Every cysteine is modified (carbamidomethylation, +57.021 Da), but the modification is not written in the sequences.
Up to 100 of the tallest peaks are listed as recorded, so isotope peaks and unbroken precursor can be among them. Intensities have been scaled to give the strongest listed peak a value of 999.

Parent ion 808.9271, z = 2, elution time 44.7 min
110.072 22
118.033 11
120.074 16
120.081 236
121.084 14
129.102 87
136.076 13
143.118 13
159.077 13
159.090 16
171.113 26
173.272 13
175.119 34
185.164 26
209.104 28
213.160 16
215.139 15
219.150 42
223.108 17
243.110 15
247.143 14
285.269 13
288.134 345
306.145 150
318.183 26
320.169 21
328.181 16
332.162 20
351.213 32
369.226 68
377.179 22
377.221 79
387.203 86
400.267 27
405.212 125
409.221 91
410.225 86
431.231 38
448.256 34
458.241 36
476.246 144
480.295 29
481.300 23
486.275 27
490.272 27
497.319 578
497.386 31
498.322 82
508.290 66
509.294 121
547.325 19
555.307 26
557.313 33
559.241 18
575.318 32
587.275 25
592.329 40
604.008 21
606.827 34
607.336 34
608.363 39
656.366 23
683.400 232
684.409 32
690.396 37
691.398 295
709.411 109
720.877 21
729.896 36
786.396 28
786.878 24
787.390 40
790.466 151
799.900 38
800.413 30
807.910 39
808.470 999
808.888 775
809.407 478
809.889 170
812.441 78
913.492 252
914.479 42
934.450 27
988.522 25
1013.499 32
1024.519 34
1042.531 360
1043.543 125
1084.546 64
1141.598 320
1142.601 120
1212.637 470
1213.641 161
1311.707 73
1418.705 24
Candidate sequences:
1. ASFVAVETEWPPRK [very strong, 99%]
Calculated mass: 1615.8358 Da | Explained intensity: 52% | Backbone bonds with an ion: 10 of 13 | Source protein: Desert hedgehog protein (DHH, O43323) | Species: Homo sapiens | Precursor neutral mass: 1615.840 Da | Residues the ladder does not order: A1-S2, P12-K14
Peak annotations:
  120.081 Imm-F
  121.084 Imm-F isotope
  129.102 y1-H2O
  143.118 internal VA-CO
  159.077 b2
  159.090 Imm-W
  171.113 internal VA
  219.150 internal FV-CO
  247.143 internal FV
  288.134 b3-H2O
  306.145 b3
  318.183 internal FVA
  351.213 internal PPR
  377.221 a4
  387.203 b4-H2O
  400.267 y3
  405.212 b4
  448.256 a5
  458.241 b5-H2O
  476.246 b5
  480.295 y4-NH3
  497.319 y4
  498.322 y4 isotope
  547.325 a6
  557.313 b6-H2O
  575.318 b6
  606.827 y10²⁺
  683.400 y5
  684.409 y5 isotope
  720.877 y12-H2O²⁺
  729.896 y12²⁺
  787.390 b8-H2O
  800.413 precursor-NH3²⁺
  812.441 y6
  913.492 y7
  934.450 b9
  1024.519 y8-H2O
  1042.531 y8
  1043.543 y8 isotope
  1141.598 y9
  1142.601 y9 isotope
  1212.637 y10
  1213.641 y10 isotope
  1311.707 y11

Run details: Species sampled: Homo sapiens. Peptides were generated by digestion with trypsin. Peptide fragmentation: HCD.